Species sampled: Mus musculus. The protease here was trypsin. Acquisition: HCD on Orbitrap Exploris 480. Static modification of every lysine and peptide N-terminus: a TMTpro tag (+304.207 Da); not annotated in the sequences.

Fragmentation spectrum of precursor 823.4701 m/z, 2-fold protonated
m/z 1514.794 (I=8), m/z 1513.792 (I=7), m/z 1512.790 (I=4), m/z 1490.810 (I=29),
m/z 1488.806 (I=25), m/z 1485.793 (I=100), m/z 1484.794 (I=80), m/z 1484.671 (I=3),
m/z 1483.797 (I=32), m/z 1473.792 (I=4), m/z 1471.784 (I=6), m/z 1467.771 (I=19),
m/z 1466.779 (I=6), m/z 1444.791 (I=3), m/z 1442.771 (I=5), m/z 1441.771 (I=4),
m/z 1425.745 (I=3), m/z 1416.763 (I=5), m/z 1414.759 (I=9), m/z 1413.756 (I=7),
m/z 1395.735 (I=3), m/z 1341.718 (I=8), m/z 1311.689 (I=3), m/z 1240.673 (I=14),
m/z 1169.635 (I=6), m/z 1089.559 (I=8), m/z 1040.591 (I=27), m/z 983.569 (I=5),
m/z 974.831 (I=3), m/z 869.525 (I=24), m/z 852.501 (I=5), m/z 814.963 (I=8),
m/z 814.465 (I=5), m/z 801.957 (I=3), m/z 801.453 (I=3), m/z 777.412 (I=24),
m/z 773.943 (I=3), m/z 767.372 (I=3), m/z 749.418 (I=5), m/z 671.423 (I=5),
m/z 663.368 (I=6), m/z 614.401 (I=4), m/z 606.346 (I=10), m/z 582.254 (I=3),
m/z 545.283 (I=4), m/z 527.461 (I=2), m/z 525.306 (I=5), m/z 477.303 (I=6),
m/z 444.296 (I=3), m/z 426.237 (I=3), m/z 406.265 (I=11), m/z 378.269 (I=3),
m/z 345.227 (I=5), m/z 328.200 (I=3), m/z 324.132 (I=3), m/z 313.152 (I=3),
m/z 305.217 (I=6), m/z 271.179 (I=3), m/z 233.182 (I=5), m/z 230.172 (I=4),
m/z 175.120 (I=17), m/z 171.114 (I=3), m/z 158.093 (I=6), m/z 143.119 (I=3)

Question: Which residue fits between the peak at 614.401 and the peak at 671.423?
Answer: The residue matching the gap of 57.022 is glycine (G), residue mass 57.021.

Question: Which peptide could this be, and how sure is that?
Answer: TAEGNPTGGLVGLR (high)

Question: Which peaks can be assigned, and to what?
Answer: 158.093 -> y1-NH3; 175.120 -> y1; 271.179 -> y2-NH3; 305.217 -> cleaved tag; 313.152 -> internal NPT; 328.200 -> y3-NH3; 345.227 -> y3; 378.269 -> a1; 406.265 -> b1; 426.237 -> internal PTGGL; 444.296 -> y4; 477.303 -> b2; 525.306 -> internal PTGGLV; 606.346 -> b3; 614.401 -> y6; 663.368 -> b4; 671.423 -> y7; 749.418 -> a5; 777.412 -> b5; 814.465 -> precursor-H2O^2+; 814.963 -> precursor-NH3^2+; 852.501 -> y9-NH3; 869.525 -> y9; 983.569 -> y10; 1040.591 -> y11; 1089.559 -> b9; 1169.635 -> y12; 1240.673 -> y13

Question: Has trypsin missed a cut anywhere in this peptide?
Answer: No missed sites.

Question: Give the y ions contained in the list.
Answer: y1, y3, y4, y6, y7, y9, y10, y11, y12 and y13.